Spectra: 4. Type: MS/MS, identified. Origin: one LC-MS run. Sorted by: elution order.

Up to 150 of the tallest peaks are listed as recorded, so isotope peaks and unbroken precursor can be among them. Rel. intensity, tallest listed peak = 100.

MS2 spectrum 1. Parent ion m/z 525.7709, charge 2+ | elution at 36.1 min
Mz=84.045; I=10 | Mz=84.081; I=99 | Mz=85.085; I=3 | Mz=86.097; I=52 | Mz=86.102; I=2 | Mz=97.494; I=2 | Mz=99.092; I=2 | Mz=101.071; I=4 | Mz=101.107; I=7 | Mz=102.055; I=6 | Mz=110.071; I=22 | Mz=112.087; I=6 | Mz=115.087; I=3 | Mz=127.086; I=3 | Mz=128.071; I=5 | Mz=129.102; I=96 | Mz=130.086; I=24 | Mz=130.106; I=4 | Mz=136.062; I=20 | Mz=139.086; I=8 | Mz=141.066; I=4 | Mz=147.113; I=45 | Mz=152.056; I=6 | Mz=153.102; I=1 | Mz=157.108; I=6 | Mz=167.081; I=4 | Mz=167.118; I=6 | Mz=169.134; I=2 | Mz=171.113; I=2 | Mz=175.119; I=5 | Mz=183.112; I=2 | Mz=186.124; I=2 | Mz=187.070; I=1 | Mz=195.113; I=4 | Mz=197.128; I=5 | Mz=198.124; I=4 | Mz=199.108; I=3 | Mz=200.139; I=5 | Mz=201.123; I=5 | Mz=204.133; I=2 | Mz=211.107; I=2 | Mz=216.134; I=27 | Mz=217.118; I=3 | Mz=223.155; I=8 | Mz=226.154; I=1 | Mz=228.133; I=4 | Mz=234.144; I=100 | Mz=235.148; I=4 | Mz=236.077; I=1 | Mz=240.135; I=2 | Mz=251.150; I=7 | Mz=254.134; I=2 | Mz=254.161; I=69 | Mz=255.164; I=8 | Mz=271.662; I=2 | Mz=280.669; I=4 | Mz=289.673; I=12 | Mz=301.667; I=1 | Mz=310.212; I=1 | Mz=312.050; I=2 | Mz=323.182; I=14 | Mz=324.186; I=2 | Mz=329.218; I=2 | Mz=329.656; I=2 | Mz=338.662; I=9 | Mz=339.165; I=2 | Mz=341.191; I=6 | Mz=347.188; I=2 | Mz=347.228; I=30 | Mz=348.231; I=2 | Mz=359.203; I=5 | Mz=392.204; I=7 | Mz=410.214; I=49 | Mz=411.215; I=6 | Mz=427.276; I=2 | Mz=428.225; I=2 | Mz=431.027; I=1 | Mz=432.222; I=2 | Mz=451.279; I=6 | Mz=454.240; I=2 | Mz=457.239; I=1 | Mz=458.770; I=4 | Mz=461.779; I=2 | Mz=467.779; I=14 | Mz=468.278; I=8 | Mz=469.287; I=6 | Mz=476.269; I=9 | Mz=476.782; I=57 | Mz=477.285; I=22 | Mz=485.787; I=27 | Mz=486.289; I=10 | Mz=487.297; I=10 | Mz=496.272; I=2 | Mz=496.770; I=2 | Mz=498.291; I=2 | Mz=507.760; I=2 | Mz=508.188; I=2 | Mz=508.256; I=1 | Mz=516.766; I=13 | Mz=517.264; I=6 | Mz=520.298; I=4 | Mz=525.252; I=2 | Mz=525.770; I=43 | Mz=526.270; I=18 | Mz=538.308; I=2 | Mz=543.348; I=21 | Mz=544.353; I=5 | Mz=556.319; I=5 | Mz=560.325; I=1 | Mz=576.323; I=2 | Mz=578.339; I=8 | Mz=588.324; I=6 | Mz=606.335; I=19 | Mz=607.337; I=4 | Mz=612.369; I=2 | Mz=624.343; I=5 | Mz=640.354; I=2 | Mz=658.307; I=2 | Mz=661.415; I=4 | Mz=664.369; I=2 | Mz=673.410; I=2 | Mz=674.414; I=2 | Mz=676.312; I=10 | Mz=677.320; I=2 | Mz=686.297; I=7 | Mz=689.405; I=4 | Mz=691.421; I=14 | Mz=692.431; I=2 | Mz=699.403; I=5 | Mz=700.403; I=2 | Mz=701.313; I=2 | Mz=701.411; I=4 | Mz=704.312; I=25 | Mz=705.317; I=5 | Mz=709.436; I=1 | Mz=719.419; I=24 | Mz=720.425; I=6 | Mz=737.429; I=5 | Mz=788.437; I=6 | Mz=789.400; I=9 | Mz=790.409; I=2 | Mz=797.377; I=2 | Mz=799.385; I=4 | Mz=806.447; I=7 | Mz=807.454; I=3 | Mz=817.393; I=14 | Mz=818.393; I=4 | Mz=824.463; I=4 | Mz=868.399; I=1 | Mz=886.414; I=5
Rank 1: RPSS[Phospho]PVISK, 95%
Calculated monoisotopic mass: 1049.5271 Da
Ions assigned:
  147.113 y_1
  234.144 y_2
  347.228 y_3
  543.348 y_5
  797.377 y_7
  254.161 b_2
  341.191 b_3
  508.188 b_4
  704.312 b_6
  817.393 b_7
  129.102 y_1-H2O
  130.086 y_1-NH3
  216.134 y_2-H2O
  217.118 y_2-NH3
  329.218 y_3-H2O
  612.369 y_6-H3PO4
  699.403 y_7-H3PO4
  323.182 b_3-H2O
  410.214 b_4-H3PO4
  254.134 b_5-H3PO4²⁺
  606.335 b_6-H3PO4
  686.297 b_6-H2O
  719.419 b_7-H3PO4
  799.385 b_7-H2O
  806.447 b_8-H3PO4
  886.414 b_8-H2O
  676.312 a_6
  789.400 a_7
  476.782 prec-H3PO4²⁺
  516.766 prec-H2O²⁺
  525.770 prec²⁺
  169.134 int(PV-CO)
  183.112 int(IS-H2O)
  197.128 int(PV)
  201.123 int(IS)
  310.212 int(PVI)
  84.081 K-NH3 immonium
  86.097 L/I immonium
  101.107 K immonium
  112.087 R-NH3 immonium
  85.085 K-NH3 immonium+i
  130.106 y_1-H2O+i
  235.148 y_2+i
  255.164 b_2+i
  324.186 b_3-H2O+i
  348.231 y_3+i
  411.215 b_4-H3PO4+i
  477.285 prec-H3PO4²⁺+i
  517.264 prec-H2O²⁺+i
  526.270 prec²⁺+i
  544.353 y_5+i
  607.337 b_6-H3PO4+i
  677.320 a_6+i
  700.403 y_7-H3PO4+i
  705.317 b_6+i
  720.425 b_7-H3PO4+i
  790.409 a_7+i
  807.454 b_8-H3PO4+i
  818.393 b_7+i

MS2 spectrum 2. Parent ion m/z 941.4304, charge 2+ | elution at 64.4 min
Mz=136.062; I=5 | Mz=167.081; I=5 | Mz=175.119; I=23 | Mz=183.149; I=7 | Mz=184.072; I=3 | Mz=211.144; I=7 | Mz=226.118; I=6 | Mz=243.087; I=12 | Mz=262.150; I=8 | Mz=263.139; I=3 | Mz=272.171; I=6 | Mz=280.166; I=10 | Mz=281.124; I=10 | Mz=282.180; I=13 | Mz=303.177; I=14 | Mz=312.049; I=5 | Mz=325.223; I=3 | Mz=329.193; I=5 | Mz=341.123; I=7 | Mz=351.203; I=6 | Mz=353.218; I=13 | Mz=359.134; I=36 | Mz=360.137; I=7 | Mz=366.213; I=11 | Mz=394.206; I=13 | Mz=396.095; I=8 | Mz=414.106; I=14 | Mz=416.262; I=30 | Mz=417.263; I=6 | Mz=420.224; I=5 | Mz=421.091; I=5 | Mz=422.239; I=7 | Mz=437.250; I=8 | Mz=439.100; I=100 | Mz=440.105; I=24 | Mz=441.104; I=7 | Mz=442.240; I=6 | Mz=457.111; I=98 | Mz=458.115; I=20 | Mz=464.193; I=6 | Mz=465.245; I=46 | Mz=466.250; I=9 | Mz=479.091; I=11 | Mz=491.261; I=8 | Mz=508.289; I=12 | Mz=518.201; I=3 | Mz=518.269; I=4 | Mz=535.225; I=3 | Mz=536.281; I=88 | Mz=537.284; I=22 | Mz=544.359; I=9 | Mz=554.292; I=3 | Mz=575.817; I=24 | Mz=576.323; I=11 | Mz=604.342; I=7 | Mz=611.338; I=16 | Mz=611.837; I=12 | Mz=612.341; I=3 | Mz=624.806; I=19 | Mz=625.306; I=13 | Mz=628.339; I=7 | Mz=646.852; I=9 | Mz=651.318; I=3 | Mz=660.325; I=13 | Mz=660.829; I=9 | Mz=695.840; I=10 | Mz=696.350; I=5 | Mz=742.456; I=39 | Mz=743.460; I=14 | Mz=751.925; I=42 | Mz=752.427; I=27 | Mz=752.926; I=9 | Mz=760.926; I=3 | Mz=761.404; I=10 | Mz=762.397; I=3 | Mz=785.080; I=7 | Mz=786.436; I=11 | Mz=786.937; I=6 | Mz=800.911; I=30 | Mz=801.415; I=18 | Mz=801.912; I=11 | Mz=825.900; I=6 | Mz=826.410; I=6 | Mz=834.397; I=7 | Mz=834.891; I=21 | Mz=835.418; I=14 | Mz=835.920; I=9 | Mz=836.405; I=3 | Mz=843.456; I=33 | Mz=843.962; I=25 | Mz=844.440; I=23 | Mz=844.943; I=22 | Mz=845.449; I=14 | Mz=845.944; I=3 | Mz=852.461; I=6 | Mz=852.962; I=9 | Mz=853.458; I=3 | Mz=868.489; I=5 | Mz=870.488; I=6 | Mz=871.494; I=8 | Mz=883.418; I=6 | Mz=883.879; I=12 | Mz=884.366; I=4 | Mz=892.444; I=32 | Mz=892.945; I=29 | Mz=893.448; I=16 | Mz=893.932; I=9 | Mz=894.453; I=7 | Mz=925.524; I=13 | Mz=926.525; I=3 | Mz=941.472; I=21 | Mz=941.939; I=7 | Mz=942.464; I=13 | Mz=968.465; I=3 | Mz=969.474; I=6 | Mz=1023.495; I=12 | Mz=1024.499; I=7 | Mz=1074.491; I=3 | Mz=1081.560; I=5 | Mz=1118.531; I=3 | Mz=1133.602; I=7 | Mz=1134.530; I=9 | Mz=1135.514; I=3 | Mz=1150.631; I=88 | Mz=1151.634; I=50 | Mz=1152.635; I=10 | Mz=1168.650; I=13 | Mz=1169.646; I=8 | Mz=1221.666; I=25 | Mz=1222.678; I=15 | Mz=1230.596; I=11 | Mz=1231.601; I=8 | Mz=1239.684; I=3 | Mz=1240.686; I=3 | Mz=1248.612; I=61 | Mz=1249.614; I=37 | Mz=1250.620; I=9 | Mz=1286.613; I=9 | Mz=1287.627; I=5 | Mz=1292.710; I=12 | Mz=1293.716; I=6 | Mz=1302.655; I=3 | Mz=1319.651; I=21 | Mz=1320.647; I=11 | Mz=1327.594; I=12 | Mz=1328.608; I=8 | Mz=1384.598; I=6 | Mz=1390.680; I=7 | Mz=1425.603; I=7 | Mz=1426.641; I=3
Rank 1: GGS[Phospho]PLAAPQGGS[Phospho]PTKLQR, 90%
Calculated monoisotopic mass: 1880.8547 Da | Species: Macaca mulatta
Ions assigned:
  175.119 y_1
  303.177 y_2
  416.262 y_3
  544.359 y_4
  742.456 y_6
  1023.495 y_9
  1248.612 y_11
  624.806 y_11²⁺
  1319.651 y_12
  660.325 y_12²⁺
  1390.680 y_13
  695.840 y_13²⁺
  800.911 y_15²⁺
  925.524 y_9-H3PO4
  1134.530 y_10-NH3
  1150.631 y_11-H3PO4
  1230.596 y_11-H2O
  575.817 y_11-H3PO4²⁺
  1221.666 y_12-H3PO4
  611.338 y_12-H3PO4²⁺
  651.318 y_12-H2O²⁺
  1292.710 y_13-H3PO4
  646.852 y_13-H3PO4²⁺
  751.925 y_15-H3PO4²⁺
  835.418 y_16-H3PO4²⁺
  184.072 b_3-H3PO4
  281.124 b_4-H3PO4
  394.206 b_5-H3PO4
  465.245 b_6-H3PO4
  536.281 b_7-H3PO4
  892.444 prec-H3PO4²⁺
  183.149 int(PL-CO)
  211.144 int(PL)
  226.118 int(PQ)
  282.180 int(PLA)
  353.218 int(PLAA)
  417.263 y_3+i
  466.250 b_6-H3PO4+i
  537.284 b_7-H3PO4+i
  576.323 y_11-H3PO4²⁺+i
  611.837 y_12-H3PO4²⁺+i
  612.341 y_12-H3PO4²⁺+2i
  625.306 y_11²⁺+i
  660.829 y_12²⁺+i
  743.460 y_6+i
  752.427 y_15-H3PO4²⁺+i
  752.926 y_15-H3PO4²⁺+2i
  801.415 y_15²⁺+i
  801.912 y_15²⁺+2i
  835.920 y_16-H3PO4²⁺+i
  892.945 prec-H3PO4²⁺+i
  893.448 prec-H3PO4²⁺+2i
  926.525 y_9-H3PO4+i
  1024.499 y_9+i
  1151.634 y_11-H3PO4+i
  1152.635 y_11-H3PO4+2i
  1222.678 y_12-H3PO4+i
  1231.601 y_11-H2O+i
  1249.614 y_11+i
  1250.620 y_11+2i
  1293.716 y_13-H3PO4+i
  1320.647 y_12+i

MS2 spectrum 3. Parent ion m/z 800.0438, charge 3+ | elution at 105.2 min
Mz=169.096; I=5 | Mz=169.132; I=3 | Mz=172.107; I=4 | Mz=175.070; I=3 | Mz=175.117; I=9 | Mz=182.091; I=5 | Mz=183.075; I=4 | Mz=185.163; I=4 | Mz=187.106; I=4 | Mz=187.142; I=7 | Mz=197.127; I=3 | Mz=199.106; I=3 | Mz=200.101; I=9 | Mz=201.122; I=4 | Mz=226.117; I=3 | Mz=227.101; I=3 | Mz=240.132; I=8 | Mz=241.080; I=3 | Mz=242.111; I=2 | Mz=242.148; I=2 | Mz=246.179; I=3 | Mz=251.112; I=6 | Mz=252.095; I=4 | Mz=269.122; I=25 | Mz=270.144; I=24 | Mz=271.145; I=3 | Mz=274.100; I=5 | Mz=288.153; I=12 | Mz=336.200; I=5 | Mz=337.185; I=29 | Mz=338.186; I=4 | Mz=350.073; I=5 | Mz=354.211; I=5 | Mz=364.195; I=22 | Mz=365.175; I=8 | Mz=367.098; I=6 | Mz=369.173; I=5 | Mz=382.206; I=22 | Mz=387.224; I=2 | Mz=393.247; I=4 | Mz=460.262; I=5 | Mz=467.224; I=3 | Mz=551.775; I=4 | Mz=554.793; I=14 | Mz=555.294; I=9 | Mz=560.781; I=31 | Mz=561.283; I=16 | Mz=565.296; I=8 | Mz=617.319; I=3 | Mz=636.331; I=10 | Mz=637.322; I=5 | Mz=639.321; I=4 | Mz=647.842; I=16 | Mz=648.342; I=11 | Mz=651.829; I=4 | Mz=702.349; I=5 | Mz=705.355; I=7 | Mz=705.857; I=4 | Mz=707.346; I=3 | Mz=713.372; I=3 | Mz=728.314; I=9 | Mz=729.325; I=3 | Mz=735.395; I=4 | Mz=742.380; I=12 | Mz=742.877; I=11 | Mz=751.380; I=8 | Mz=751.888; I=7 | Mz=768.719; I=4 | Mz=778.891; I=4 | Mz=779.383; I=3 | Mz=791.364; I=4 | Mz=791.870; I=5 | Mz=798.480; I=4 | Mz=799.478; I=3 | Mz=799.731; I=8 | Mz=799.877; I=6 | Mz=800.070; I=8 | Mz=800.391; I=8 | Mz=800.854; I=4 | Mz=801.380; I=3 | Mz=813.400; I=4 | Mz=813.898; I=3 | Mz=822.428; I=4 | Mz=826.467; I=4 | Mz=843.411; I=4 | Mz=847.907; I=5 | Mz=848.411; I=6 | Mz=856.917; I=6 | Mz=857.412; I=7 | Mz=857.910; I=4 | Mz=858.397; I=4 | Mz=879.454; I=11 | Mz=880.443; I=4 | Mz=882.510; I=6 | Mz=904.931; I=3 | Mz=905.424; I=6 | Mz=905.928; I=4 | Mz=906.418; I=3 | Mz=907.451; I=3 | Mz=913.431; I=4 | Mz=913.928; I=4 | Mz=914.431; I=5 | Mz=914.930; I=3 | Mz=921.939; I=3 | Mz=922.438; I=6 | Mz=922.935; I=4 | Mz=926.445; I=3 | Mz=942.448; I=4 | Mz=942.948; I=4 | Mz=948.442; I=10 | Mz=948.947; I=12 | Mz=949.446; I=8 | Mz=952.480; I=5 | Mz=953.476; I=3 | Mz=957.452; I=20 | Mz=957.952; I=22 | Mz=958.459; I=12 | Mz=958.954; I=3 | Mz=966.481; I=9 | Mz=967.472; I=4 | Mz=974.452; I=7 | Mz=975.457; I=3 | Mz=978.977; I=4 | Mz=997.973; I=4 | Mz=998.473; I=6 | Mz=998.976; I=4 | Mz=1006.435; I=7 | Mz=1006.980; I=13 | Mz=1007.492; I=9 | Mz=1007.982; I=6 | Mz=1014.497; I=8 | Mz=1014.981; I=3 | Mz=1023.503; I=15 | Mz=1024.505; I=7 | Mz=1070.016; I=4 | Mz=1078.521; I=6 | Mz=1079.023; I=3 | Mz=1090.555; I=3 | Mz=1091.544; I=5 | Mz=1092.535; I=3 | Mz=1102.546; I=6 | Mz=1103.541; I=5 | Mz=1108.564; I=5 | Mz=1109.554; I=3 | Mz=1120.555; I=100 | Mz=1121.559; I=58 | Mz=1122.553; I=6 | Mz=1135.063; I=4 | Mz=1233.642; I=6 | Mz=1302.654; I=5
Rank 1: SSIVSNSS[Phospho]FDSVPVSLHDERR, 85%; or SSIVSNS[Phospho]SFDSVPVSLHDERR, 10%
Calculated monoisotopic mass: 2397.0962 Da
Ions assigned, assuming the first:
  175.117 y_1
  460.262 y_3
  554.793 y_9²⁺
  647.842 y_11²⁺
  705.355 y_12²⁺
  778.891 y_13²⁺
  1006.435 y_17²⁺
  175.070 b_2
  288.153 b_3
  387.224 b_4
  1090.555 y_9-H2O
  1091.544 y_9-NH3
  639.321 y_11-NH3²⁺
  813.400 y_14-H3PO4²⁺
  856.917 y_15-H3PO4²⁺
  957.452 y_17-H3PO4²⁺
  1006.980 y_18-H3PO4²⁺
  270.144 b_3-H2O
  271.145 b_3-H2O+i
  555.294 y_9²⁺+i
  648.342 y_11²⁺+i
  705.857 y_12²⁺+i
  813.898 y_14-H3PO4²⁺+i
  857.412 y_15-H3PO4²⁺+i
  857.910 y_15-H3PO4²⁺+2i
  957.952 y_17-H3PO4²⁺+i
  958.459 y_17-H3PO4²⁺+2i
  958.954 y_17-H3PO4²⁺+3i

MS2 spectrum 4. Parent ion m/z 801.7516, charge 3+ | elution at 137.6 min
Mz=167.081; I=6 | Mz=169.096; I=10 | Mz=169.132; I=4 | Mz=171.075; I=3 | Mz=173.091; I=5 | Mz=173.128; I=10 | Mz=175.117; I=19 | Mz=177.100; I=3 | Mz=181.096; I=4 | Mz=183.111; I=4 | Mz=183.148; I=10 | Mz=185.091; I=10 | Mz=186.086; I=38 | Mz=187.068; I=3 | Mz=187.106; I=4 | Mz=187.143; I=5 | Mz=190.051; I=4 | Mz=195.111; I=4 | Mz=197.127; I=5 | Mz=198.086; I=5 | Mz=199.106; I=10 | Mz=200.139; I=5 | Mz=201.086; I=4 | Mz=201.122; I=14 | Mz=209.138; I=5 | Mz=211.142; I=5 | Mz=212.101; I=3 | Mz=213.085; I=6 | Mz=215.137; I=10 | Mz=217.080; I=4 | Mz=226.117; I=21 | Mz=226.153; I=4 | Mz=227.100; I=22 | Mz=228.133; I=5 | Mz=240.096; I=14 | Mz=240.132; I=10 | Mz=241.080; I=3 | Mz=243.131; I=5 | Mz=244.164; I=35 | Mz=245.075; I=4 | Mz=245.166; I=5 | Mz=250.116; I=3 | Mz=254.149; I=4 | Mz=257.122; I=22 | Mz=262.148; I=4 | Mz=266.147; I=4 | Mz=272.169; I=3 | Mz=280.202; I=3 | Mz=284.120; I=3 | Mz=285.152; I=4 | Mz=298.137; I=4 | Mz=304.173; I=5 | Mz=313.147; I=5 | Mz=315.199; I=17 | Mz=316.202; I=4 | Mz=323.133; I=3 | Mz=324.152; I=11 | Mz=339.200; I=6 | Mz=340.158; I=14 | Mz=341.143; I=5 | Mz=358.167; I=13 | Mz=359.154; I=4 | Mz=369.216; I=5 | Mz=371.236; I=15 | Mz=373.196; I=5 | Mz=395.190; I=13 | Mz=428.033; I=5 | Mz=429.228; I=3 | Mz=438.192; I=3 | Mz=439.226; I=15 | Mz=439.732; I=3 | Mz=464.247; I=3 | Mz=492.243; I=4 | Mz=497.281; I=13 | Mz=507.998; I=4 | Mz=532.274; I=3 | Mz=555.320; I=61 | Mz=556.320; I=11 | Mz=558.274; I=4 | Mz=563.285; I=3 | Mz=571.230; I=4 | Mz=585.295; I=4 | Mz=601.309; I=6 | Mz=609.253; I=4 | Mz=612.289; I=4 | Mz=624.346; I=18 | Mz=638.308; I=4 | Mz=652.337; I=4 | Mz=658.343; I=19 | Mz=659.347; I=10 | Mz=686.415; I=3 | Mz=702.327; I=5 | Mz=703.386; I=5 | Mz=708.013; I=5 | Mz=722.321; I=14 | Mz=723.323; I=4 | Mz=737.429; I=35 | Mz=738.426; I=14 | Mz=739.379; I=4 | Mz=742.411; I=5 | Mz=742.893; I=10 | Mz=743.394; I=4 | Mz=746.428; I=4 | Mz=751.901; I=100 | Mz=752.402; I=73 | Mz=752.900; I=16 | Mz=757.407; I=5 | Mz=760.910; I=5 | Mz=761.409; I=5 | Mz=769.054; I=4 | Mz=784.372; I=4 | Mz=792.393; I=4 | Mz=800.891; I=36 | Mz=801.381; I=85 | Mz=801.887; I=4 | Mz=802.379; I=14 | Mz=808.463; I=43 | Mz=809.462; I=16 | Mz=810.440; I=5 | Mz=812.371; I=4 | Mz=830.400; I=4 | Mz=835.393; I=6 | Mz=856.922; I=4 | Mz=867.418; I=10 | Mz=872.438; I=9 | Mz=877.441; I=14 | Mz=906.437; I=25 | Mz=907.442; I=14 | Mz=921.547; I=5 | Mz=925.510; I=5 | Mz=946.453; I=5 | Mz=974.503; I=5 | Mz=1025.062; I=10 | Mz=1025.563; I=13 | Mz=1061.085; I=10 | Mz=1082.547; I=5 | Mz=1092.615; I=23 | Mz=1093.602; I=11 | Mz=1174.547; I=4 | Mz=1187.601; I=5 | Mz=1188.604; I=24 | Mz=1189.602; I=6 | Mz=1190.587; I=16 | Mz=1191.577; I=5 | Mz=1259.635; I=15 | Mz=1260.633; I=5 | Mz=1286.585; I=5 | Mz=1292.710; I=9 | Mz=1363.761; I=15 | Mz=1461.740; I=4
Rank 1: NAATVDELKASIGNIALS[Phospho]PSPVR, 98%
Calculated monoisotopic mass: 2402.2207 Da
Ions assigned:
  175.117 y_1
  371.236 y_3
  555.320 y_5
  722.321 y_6
  835.393 y_7
  906.437 y_8
  1190.587 y_11
  652.337 y_12²⁺
  1461.740 y_14
  186.086 b_2
  257.122 b_3
  358.167 b_4
  624.346 y_6-H3PO4
  737.429 y_7-H3PO4
  369.216 y_7-H3PO4²⁺
  808.463 y_8-H3PO4
  921.547 y_9-H3PO4
  558.274 y_10-H2O²⁺
  1092.615 y_11-H3PO4
  1292.710 y_13-H3PO4
  1363.761 y_14-H3PO4
  746.428 y_15-H3PO4²⁺
  1025.062 y_20-H3PO4²⁺
  240.096 b_3-NH3
  340.158 b_4-H2O
  341.143 b_4-NH3
  439.226 b_5-H2O
  1082.547 b_11-H2O
  167.081 int(PS-H2O)
  169.132 int(PV-CO)
  173.091 int(AT)
  173.128 int(TV-CO)
  183.111 int(TV-H2O)
  185.091 int(PS)
  197.127 int(PV)
  200.139 int(KA)
  201.122 int(TV)
  215.137 int(EL-CO)
  217.080 int(DE-CO)
  228.133 int(NI)
  243.131 int(EL)
  245.075 int(DE)
  285.152 int(IGN)
  556.320 y_5+i
  723.323 y_6+i
  738.426 y_7-H3PO4+i
  809.462 y_8-H3PO4+i
  907.442 y_8+i
  1025.563 y_20-H3PO4²⁺+i

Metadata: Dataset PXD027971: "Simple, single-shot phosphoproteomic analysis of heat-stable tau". The study's record names Macaca mulatta and Rattus norvegicus. Conditions of this sample: material: dorsolateral prefrontal cortex; time: 25.3 years of age; age group: aged; extract: heat-stable fraction, TiO2 phosphopeptide enrichment. Digested with trypsin. The peptides were measured on Q Exactive.